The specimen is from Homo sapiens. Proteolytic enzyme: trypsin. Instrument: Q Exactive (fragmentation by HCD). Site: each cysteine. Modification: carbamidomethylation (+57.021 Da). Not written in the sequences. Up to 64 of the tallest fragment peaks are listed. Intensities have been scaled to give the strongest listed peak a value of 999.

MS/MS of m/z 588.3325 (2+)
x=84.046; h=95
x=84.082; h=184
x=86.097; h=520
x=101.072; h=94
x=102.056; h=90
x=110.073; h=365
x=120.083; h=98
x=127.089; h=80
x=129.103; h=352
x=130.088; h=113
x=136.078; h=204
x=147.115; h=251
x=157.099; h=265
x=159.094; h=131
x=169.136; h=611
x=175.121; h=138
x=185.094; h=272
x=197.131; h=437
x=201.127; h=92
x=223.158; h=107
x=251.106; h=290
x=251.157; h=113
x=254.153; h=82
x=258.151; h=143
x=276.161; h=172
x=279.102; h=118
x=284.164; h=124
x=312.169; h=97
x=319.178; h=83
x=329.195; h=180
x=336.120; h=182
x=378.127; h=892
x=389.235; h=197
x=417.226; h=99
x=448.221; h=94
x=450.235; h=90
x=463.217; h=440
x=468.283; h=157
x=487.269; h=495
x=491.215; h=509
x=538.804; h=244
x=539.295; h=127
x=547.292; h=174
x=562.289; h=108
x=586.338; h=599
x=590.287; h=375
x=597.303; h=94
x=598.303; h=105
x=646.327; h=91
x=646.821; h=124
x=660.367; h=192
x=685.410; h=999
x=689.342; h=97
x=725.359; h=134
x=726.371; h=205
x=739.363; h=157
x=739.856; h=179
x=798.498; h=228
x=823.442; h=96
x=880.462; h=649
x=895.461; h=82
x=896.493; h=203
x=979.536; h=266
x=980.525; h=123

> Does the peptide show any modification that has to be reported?
The answer is no.

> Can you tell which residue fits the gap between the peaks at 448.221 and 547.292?
Gap: 99.071 | Match: valine (V) | Residue mass: 99.068

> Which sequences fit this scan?
VPVGYLVESGR
Confidence: near certain
Next best: none in contention

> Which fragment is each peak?
880.46 -> y(8), 169.14 -> a(2), 86.10 -> imm L/I, 197.13 -> b(2), 979.54 -> y(9), 538.80 -> y(10)++, 136.08 -> imm Y, 547.29 -> y(5), 175.12 -> y(1), 823.44 -> y(7), 84.05 -> imm E-H2O, 448.22 -> y(4), 102.06 -> imm E, 319.18 -> y(3), 254.15 -> internal PVG